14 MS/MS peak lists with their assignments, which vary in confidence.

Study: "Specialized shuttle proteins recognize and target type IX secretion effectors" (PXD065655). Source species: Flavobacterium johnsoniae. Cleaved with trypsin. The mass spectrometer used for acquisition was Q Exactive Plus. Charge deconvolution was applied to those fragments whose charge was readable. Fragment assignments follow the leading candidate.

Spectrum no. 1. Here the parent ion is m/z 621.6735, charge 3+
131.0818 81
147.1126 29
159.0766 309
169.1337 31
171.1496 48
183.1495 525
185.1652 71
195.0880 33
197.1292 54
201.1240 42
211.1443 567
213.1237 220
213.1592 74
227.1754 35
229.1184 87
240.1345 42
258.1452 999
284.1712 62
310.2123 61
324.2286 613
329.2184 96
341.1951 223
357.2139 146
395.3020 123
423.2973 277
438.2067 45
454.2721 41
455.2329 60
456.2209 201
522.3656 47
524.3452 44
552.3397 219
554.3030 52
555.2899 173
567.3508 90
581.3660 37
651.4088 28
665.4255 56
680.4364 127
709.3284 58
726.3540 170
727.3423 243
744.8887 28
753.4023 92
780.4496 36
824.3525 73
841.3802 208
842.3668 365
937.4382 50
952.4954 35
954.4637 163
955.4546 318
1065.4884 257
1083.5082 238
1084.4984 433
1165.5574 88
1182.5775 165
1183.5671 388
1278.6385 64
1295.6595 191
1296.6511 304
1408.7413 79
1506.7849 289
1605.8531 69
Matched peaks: none
Peptide: none found

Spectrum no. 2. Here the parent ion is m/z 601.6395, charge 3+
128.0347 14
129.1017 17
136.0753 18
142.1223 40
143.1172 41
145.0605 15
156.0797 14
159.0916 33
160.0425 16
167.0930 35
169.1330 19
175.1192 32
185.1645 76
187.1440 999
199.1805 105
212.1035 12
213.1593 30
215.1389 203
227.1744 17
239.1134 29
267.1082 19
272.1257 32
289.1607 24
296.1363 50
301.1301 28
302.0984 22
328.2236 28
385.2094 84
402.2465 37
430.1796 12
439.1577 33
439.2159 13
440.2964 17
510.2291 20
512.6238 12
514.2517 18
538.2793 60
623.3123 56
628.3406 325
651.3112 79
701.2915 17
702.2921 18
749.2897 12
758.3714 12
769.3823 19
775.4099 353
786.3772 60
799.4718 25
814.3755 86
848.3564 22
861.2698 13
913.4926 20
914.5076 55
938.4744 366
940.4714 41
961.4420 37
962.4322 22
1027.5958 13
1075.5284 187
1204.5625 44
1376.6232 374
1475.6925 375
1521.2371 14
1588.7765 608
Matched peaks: 187.1440 is a2+; 1588.7765 is y12+; 1475.6925 is y11+; 1376.6232 is y10+; 938.4744 is y7+; 775.4099 is y6+; 628.3406 is y5+; 215.1389 is b2+; 1075.5284 is y8+; 199.1805 is internal II-CO; 385.2094 is internal IVD[+57.0215]; 185.1645 is internal IV-CO; 786.3772 is y12-NH3++; 402.2465 is y3+; 439.1577 is internal D[+57.0215]EH; 175.1192 is y1+; 272.1257 is internal VD[+57.0215]; 213.1593 is internal IV; 239.1134 is internal EH-CO; 328.2236 is b3+; 301.1301 is internal HY; 289.1607 is y2+; 302.0984 is internal D[+57.0215]E; 267.1082 is internal EH; 514.2517 is internal IVD[+57.0215]E; 136.0753 is immonium Y; 227.1744 is internal II
Peptide: TIIVD[+57.0215]EHYFPEINR (about even, 60%); else TIIVDE[+57.0215]HYFPEINR (less likely, 15%)
The peaks do not settle the modification site.

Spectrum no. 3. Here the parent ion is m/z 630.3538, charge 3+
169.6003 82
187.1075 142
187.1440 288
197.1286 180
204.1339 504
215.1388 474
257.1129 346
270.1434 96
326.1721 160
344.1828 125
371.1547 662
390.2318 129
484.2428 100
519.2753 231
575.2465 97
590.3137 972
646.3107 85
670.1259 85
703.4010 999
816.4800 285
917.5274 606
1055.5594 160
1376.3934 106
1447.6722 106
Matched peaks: none
Peptide: none found

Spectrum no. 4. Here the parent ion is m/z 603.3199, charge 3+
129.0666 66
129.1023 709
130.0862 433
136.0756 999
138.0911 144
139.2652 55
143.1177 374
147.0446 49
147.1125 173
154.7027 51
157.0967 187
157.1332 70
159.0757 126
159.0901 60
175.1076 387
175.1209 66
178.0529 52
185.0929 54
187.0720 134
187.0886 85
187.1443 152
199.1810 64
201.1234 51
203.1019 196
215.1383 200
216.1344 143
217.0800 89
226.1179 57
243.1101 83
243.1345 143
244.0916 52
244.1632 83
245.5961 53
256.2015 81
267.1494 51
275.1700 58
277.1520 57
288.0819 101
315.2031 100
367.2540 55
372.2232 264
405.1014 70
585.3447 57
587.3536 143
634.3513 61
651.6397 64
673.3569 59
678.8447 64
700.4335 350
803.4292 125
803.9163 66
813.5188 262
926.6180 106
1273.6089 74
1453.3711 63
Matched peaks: none
Peptide: unknown

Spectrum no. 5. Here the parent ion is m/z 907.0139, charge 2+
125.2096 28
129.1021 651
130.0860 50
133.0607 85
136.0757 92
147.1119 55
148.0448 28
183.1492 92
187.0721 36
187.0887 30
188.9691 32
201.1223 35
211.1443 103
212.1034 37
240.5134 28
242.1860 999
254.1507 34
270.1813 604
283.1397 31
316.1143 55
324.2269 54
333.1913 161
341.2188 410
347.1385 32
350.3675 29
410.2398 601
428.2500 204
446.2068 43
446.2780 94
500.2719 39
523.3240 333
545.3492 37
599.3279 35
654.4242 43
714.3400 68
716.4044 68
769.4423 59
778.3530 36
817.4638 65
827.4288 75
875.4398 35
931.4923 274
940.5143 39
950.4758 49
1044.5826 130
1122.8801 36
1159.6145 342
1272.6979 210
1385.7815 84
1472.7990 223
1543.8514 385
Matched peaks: 242.1860 is a2+; 129.1021 is a1+; 270.1813 is b2+; 410.2398 is b4-H2O+; 341.2188 is b3+; 1543.8514 is y14+; 1159.6145 is y10+; 523.3240 is b5-H2O+; 931.4923 is y8+; 1472.7990 is y13+; 1272.6979 is y11+; 428.2500 is b4+; 333.1913 is y2+; 1044.5826 is y9+; 446.2780 is y3+; 1385.7815 is y12+; 716.4044 is y6+; 817.4638 is y7+; 769.4423 is b7+; 147.1119 is y1+; 130.0860 is y1-NH3+; 654.4242 is b6+; 545.3492 is y4+; 201.1223 is internal SL
Peptide: [+57.0215]-VIASLIDLNTGNVLWK (more likely than not, 70%)

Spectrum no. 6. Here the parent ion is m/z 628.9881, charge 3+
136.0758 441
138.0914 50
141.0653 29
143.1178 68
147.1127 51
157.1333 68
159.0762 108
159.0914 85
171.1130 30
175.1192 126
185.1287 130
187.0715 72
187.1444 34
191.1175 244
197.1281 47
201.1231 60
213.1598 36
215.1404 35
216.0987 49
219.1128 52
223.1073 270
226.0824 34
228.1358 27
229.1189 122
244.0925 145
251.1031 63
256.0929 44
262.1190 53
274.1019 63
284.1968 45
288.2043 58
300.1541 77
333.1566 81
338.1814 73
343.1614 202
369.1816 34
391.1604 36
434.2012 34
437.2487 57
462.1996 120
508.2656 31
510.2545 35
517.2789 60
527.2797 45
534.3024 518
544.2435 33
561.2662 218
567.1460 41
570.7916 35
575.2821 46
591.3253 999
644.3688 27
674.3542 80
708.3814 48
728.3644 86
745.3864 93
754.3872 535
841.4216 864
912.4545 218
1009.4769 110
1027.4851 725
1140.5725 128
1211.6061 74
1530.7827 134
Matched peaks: 591.3253 is y5+; 841.4216 is y7+; 1027.4851 is y9+; 754.3872 is y6+; 534.3024 is y4+; 136.0758 is immonium Y; 223.1073 is internal SY-CO; 191.1175 is a2+; 912.4545 is y8+; 561.2662 is b5+; 343.1614 is internal NEV; 244.0925 is internal NE; 185.1287 is internal IA; 1140.5725 is y10+; 175.1192 is y1+; 229.1189 is internal EV; 462.1996 is b4+; 1009.4769 is y9-H2O+; 159.0762 is internal AS; 745.3864 is b7+; 728.3644 is b7-NH3+; 333.1566 is b3+; 674.3542 is b6+; 300.1541 is internal ALN[+0.9840]; 1211.6061 is y11+; 338.1814 is y2+; 187.0715 is internal N[+0.9840]A; 157.1333 is internal IA-CO; 251.1031 is internal SY; 274.1019 is internal N[+0.9840]AS; 201.1231 is internal EV-CO; 517.2789 is y4-NH3+; 437.2487 is y3+; 262.1190 is internal FN; 219.1128 is b2+; 216.0987 is internal NE-CO; 197.1281 is internal PV; 284.1968 is internal VIA; 256.0929 is internal N[+0.9840]AS-H2O; 213.1598 is internal VI; 391.1604 is internal FNE; 570.7916 is y10++; 369.1816 is y6-NH3++; 434.2012 is a4+; 226.0824 is internal NE-H2O; 544.2435 is b5-NH3+; 141.0653 is internal AS-H2O
Peptide: AFNEVIALN[+0.9840]ASYGPVYR (almost certain, 99%)
Formula: C87H129N21O26; Monoisotopic mass: 1883.9418 Da; Explained intensity: 90%; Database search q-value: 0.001

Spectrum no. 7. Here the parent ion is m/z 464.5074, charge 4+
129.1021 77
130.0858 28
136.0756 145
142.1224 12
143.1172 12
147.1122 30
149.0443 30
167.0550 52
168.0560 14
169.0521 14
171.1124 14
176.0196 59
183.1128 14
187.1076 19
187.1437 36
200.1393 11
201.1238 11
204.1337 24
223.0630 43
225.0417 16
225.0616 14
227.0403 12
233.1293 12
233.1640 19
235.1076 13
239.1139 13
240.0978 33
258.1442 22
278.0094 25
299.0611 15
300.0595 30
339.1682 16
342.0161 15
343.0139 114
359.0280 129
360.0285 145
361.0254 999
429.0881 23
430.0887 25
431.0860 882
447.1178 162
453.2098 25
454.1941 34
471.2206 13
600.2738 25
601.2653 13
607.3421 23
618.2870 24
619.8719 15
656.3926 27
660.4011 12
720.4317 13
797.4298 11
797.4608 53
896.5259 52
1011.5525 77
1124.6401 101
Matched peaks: 1124.6401 is y9+; 1011.5525 is y8+; 129.1021 is y1-H2O+; 797.4608 is y6+; 896.5259 is y7+; 454.1941 is b4-NH3+; 240.0978 is b2-NH3+; 147.1122 is y1+; 130.0858 is y1-NH3+; 453.2098 is b4-H2O+; 600.2738 is b5-H2O+; 618.2870 is b5+; 339.1682 is b3-NH3+; 239.1139 is b2-H2O+; 471.2206 is b4+; 601.2653 is b5-NH3+; 660.4011 is y5+
Peptide: QQVDFLLDVHNTIK[+57.0215]K (less likely, 35%)

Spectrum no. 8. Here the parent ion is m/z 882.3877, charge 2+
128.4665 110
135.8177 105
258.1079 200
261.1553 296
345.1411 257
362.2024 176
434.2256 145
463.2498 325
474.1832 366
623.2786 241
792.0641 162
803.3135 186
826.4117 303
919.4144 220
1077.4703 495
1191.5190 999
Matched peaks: 1191.5190 is y12+; 1077.4703 is y11+; 474.1832 is b4+; 345.1411 is b3+; 919.4144 is y9+; 258.1079 is internal EQ; 434.2256 is y4+
Peptide: SEQEVNSAS[+27.9949]NANAGTEK (less likely, 35%)

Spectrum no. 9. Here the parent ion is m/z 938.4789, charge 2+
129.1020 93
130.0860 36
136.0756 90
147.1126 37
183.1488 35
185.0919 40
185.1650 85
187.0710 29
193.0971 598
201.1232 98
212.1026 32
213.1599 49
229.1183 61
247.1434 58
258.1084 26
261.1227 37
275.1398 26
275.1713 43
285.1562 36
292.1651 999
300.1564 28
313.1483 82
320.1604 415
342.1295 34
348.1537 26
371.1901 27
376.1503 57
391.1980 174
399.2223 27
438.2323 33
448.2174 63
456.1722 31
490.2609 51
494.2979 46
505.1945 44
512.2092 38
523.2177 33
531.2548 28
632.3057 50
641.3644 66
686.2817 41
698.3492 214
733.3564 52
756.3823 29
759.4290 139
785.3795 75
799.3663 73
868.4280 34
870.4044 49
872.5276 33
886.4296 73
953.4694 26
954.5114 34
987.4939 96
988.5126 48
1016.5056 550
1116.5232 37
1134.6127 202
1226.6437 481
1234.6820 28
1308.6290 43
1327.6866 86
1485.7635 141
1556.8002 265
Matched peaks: 292.1651 is a2+; 193.0971 is a1+; 1016.5056 is y8+; 1226.6437 is y10+; 320.1604 is b2+; 1556.8002 is y14+; 391.1980 is b3+; 1485.7635 is y13+; 201.1232 is y2-NH3+; 129.1020 is y1-H2O+; 136.0756 is immonium Y; 1327.6866 is y11+; 799.3663 is internal PYDFYL; 641.3644 is y5+; 448.2174 is b4+; 376.1503 is internal PYD; 733.3564 is internal PIPYDF; 632.3057 is b6-H2O+; 494.2979 is y4+; 686.2817 is internal PYDFY; 261.1227 is internal PY; 147.1126 is y1+; 130.0860 is y1-NH3+; 523.2177 is internal PYDF; 756.3823 is y6+; 300.1564 is internal TTP; 531.2548 is b5-H2O+
Peptide: [+57.0215]-YVAGTTPIPYDFYLAK (more likely than not, 70%)

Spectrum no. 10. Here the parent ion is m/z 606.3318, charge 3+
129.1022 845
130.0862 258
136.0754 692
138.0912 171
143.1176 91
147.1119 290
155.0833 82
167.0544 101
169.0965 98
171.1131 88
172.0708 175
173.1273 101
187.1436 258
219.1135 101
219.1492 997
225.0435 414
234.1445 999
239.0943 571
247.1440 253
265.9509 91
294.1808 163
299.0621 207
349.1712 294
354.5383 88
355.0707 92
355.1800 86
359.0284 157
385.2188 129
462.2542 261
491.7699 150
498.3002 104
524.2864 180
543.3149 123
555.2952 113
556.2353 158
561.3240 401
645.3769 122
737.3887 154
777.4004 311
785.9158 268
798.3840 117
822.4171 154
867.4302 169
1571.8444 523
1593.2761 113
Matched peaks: 234.1445 is y2+; 219.1492 is a2+; 129.1022 is y1-H2O+; 561.3240 is y5+; 777.4004 is y14-NH3++; 349.1712 is y3+; 147.1119 is y1+; 785.9158 is y14++; 462.2542 is y4+; 130.0862 is y1-NH3+; 247.1440 is b2+; 524.2864 is y14+++; 556.2353 is internal PTQND; 737.3887 is y13++; 543.3149 is y5-H2O+; 555.2952 is b5-H2O+
Peptide: VFPTQNDKNLVVIN[+0.9840]SK (highly likely, 90%)
Formula: C81H133N21O26; Monoisotopic mass: 1815.9731 Da; Explained intensity: 52%; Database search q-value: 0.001

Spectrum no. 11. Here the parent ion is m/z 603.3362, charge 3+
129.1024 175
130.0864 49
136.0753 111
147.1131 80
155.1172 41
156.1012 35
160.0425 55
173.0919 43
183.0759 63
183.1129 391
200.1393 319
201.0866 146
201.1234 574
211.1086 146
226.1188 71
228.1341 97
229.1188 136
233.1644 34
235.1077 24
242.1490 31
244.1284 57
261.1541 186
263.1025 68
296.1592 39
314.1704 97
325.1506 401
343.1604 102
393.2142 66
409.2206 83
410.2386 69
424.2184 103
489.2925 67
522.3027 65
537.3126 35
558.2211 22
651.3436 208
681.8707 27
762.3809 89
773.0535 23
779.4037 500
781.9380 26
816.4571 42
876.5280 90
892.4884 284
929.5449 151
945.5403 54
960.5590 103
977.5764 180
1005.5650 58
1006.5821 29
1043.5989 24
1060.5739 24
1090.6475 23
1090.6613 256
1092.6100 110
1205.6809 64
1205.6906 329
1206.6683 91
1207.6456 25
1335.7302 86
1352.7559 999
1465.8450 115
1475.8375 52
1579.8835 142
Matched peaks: none
Peptide: not identified

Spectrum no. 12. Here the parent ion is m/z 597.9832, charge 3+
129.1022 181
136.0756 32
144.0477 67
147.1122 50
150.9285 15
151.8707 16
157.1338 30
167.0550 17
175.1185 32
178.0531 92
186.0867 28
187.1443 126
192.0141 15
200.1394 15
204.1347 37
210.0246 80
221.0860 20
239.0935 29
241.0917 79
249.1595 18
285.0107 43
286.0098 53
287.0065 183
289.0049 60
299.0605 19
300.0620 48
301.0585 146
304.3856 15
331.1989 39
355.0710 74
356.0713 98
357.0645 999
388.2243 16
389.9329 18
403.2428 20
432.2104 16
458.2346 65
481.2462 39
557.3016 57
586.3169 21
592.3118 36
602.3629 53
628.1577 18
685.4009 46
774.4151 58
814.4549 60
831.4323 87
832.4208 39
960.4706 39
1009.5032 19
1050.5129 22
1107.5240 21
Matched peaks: 831.4323 is y7+; 458.2346 is b4+; 814.4549 is b7-H2O+; 774.4151 is y6+; 557.3016 is b5+; 602.3629 is y5+; 685.4009 is b6+; 960.4706 is y8+; 592.3118 is p-NH3+++; 175.1185 is y1+; 1107.5240 is y9+; 388.2243 is y3+
Peptide: TRAEVKFEGD[+57.0215]TLVNR (more likely than not, 65%); else TRAEVKFE[+57.0215]GDTLVNR (less likely, 5%)
The peaks do not settle the modification site.

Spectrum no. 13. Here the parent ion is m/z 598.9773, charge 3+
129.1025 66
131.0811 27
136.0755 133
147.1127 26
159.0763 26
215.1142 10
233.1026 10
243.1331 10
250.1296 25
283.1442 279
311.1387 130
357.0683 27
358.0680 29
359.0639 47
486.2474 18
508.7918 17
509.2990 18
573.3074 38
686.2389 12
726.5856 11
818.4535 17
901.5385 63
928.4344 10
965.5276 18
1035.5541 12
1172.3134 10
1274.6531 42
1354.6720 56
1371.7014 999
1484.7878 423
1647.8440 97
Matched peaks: none
Peptide: no confident match

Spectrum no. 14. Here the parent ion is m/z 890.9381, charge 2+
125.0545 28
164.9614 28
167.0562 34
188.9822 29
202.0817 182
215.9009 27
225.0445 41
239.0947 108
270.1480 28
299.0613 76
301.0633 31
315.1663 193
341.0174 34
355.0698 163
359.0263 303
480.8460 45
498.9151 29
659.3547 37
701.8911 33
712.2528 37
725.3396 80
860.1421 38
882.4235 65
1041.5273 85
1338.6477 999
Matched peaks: 1338.6477 is y12+; 315.1663 is b3+; 202.0817 is b2+; 1041.5273 is y9+; 725.3396 is y13-NH3++; 882.4235 is p-NH3++; 659.3547 is y5+
Peptide: SNLQPAEGSTHNQNKR (highly likely, 90%)
Formula: C71H117N27O27; Monoisotopic mass: 1779.8612 Da; Explained intensity: 60%; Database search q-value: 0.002